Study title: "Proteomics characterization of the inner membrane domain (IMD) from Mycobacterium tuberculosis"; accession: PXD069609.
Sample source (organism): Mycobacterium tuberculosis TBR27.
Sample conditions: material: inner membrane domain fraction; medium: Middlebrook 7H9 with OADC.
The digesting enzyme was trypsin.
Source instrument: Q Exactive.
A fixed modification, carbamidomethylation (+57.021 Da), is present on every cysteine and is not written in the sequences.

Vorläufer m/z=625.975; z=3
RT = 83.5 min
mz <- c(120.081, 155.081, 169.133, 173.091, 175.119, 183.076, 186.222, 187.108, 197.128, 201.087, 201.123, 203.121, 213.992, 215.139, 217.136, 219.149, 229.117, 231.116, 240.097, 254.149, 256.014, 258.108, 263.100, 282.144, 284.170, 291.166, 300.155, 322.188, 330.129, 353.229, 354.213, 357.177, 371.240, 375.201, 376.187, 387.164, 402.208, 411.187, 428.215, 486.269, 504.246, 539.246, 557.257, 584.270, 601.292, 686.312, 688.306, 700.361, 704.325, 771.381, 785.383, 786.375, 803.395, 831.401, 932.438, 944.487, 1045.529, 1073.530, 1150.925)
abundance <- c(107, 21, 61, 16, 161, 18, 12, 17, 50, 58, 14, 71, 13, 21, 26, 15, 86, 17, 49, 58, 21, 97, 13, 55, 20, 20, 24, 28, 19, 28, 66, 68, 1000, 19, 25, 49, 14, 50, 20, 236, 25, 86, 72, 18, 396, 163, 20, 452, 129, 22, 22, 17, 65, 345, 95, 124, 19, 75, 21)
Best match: EAVEQFVELMVDDPVR
Estimated probability: 99%
Modifications: none | Formula: C82H130N20O28S | Matched intensity: 92% | Cleavages seen: 12 of 15 | Neutral mass: 1874.903 Da
Labelled peaks: 175.119 -> y1 | 371.240 -> y3 | 486.269 -> y4 | 601.292 -> y5 | 700.361 -> y6 | 831.401 -> y7 | 944.487 -> y8 | 1073.530 -> y9 | 201.087 -> b2 | 300.155 -> b3 | 557.257 -> b5 | 704.325 -> b6 | 803.395 -> b7 | 932.438 -> b8 | 1045.529 -> b9 | 353.229 -> y3-18 | 354.213 -> y3-17 | 584.270 -> y5-17 | 183.076 -> b2-18 | 282.144 -> b3-18 | 411.187 -> b4-18 | 539.246 -> b5-18 | 686.312 -> b6-18 | 785.383 -> b7-18 | 786.375 -> b7-17 | 173.091 -> a2 | 169.133 -> internal PV-28 | 197.128 -> internal PV | 201.123 -> internal VE-28 | 203.121 -> internal MV-28 | 229.117 -> internal VE | 231.116 -> internal MV | 240.097 -> internal EQ-18 | 258.108 -> internal EQ | 330.129 -> internal VDD | 357.177 -> internal VEQ | 375.201 -> internal QFV | 376.187 -> internal FVE | 428.215 -> internal AVEQ | 504.246 -> internal VEQF | 120.081 -> imm(F)